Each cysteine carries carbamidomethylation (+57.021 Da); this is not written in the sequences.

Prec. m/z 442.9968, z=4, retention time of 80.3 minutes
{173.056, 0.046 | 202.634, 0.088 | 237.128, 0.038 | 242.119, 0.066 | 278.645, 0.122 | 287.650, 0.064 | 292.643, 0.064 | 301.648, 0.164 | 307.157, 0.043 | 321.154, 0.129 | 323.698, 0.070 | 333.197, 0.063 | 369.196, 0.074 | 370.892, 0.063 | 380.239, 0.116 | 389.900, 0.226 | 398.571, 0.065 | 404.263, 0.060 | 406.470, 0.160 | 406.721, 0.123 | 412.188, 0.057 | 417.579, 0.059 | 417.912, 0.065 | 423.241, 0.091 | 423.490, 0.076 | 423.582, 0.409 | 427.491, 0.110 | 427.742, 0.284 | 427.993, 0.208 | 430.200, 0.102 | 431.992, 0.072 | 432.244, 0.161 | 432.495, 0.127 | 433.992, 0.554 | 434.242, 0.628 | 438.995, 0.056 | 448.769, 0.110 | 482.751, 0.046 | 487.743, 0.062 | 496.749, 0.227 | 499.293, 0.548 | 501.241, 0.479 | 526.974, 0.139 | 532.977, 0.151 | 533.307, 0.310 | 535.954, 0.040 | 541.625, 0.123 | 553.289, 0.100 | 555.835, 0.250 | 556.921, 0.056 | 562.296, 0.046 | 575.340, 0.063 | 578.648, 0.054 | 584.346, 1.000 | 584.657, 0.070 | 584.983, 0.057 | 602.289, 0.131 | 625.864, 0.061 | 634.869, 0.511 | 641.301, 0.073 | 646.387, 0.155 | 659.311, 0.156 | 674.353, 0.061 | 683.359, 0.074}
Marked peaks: 404.26 = y3, 202.63 = y3 2+, 533.31 = y4, 646.39 = y5, 323.70 = y5 2+, 380.24 = y6 2+, 448.77 = y7 2+, 499.29 = y8 2+, 333.20 = y8 3+, 555.84 = y9 2+, 370.89 = y9 3+, 584.35 = y10 2+, 389.90 = y10 3+, 634.87 = y11 2+, 423.58 = y11 3+, 532.98 = y14 3+, 173.06 = b1, 430.20 = b3, 501.24 = b4, 602.29 = b5, 301.65 = b5 2+, 659.31 = b6, 562.30 = b10 2+, 683.36 = b12 2+, 541.63 = b14 3+, 575.34 = y10-H2O 2+, 625.86 = y11-H2O 2+, 242.12 = b4-H2O 2+, 292.64 = b5-H2O 2+, 641.30 = b6-H2O, 321.15 = b6-H2O 2+, 496.75 = b9-H2O 2+, 553.29 = b10-H2O 2+, 674.35 = b12-H2O 2+
Proposed sequence: [Carbamyl]-ERTATGLTHIIETRK
Estimated probability: 0.75
Lower-ranked matches: none found

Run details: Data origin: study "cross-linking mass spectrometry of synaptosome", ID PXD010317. Taxonomy: Mus musculus. Sample conditions: run type: fraction series; strain: C57BL/6; material: hippocampus; extract: synaptosome fraction; treatment: DSSO cross-linking; fraction: SCX fraction 19. The proteins underwent trypsin digestion. Note that the data were acquired on LTQ Orbitrap Elite with CID fragmentation.